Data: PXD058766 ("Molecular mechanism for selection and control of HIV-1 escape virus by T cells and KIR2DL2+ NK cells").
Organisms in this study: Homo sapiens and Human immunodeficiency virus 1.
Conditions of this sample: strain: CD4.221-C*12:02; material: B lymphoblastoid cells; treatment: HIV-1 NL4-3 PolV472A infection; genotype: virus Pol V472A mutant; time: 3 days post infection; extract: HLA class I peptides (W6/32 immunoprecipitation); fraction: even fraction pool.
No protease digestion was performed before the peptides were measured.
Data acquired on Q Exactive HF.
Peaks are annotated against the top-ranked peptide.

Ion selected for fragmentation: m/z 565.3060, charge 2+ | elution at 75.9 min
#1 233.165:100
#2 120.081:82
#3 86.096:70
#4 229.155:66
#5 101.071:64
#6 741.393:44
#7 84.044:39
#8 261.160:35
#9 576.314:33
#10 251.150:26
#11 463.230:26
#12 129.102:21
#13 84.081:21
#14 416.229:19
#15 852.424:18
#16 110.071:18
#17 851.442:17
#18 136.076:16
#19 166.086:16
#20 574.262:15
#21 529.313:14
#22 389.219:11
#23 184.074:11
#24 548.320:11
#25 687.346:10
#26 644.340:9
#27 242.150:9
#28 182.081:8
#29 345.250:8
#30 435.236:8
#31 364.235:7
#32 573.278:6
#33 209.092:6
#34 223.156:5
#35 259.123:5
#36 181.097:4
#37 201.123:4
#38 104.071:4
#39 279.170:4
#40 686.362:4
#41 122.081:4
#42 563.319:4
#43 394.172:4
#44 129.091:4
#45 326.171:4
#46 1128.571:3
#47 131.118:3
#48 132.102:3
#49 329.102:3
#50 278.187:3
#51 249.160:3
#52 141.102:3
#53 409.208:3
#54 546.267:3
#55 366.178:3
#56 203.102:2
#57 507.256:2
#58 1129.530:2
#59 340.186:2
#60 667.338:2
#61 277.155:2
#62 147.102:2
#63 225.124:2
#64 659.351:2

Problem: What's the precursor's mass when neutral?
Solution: 1128.597 Da [(m/z − 1.00728) × 2].

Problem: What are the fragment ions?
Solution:
166.086: y1
279.170: y2
416.229: y3
529.313: y4
644.340: y5
741.393: y6
261.160: b2
389.219: b3
851.442: b7
852.424: y7-17
233.165: a2
223.156: internal IH-28
242.150: internal LQ
251.150: internal IH
326.171: internal PDI
364.235: internal IHL
366.178: internal DIH
463.230: internal PDIH
576.314: internal PDIHL
84.044: Q-17 immonium
86.096: L/I immonium
101.071: Q immonium
110.071: H immonium
120.081: F immonium

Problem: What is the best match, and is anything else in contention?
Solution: FLQPDIHLF
Est. probability: 0.99